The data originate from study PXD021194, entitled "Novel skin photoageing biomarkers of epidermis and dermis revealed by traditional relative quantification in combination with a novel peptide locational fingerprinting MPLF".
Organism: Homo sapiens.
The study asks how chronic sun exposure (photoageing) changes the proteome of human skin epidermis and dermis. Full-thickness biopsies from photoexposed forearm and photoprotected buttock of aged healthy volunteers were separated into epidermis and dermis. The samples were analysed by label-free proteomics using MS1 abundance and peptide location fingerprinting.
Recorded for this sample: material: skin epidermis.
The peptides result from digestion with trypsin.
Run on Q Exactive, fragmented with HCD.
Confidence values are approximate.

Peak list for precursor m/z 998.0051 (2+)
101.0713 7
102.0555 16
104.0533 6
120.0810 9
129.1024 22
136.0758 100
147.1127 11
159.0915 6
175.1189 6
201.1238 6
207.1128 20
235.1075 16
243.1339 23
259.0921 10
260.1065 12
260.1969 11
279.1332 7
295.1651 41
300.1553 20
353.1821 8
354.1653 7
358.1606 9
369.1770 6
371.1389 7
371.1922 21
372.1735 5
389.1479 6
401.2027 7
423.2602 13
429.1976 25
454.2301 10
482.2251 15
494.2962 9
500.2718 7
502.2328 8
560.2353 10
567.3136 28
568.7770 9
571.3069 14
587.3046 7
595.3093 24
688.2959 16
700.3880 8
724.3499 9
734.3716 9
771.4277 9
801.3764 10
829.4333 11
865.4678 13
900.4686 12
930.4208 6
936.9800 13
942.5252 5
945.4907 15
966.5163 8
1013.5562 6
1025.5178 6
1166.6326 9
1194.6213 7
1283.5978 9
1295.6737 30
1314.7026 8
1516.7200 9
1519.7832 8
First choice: ADLEMQIESLKEELAYL - confident
PTMs: none; Monoisotopic mass: 1993.9918 Da; Mass error: +1.9 ppm; Explained intensity: 44%; Cleavages seen: 9 of 16; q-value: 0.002; Specificity: one end was not made by the enzyme; Order not shown by the fragments: A1-L3, S9-L10, K11-E13, L14-A15, Y16-L17
Interpreted peaks: 101.0713: imm Q, 102.0555: imm E, 104.0533: imm M, 136.0758: imm Y, 295.1651: y2, 300.1553: b3, 353.1821: internal QIE-18, 354.1653: internal EEL-18, 358.1606: internal DLE, 371.1389: internal EMQ-18, 371.1922: internal QIE, 372.1735: internal EEL, 389.1479: internal EMQ, 401.2027: a4, 429.1976: b4, 500.2718: internal LKEE, 502.2328: internal LEMQ, 560.2353: b5, 688.2959: b6, 801.3764: b7, 865.4678: y7, 930.4208: b8, 1194.6213: y10, 1516.7200: b13